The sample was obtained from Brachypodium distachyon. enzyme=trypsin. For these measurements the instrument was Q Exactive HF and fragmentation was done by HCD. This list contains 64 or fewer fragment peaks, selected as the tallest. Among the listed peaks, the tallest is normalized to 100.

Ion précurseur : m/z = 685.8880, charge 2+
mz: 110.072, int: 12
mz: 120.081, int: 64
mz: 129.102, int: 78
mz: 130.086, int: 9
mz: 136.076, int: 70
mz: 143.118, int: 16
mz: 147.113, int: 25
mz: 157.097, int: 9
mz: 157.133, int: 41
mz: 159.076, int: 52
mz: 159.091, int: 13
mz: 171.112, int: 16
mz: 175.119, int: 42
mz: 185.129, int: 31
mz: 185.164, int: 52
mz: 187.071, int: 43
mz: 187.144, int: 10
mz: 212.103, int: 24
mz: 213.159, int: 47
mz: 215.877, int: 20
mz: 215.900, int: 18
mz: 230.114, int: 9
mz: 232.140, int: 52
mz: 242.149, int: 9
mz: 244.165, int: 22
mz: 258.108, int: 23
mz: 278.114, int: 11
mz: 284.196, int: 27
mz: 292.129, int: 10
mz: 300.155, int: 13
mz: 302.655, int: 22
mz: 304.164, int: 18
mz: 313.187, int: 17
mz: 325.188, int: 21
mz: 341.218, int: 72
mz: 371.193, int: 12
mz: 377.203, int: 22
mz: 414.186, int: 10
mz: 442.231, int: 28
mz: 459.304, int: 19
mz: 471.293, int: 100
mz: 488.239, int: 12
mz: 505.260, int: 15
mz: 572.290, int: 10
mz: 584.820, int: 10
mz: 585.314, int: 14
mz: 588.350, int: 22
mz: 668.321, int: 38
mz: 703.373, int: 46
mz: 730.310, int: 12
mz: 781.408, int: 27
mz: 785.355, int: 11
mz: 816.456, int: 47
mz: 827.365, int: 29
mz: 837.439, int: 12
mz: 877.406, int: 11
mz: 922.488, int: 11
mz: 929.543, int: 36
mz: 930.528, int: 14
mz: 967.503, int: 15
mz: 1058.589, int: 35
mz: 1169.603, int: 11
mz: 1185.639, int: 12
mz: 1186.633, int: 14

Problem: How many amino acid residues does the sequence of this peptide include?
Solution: Peptide length = 12 residues.

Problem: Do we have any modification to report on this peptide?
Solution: No modification to report.

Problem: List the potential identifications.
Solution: ALQELIDEGKVR
Estimated confidence: very strong

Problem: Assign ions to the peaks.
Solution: y1 175.119; y4 459.304; y5 588.350; y6 703.373; y7 816.456; y8 929.543; y9 1058.589; y10 1186.633; b2 185.129; b3 313.187; b4 442.231; y10-17 1169.603; y10-18(2+) 584.820; y10-17(2+) 585.314; a2 157.133; int(LQE) 371.193
Apparently also in the isolation window: DAIDTKNQAESVIYQTEK (3+, m/z 685.01): y1 147.113; b2 187.071; b3 300.155; y3 377.203; y4 505.260; y5 668.321; y6 781.408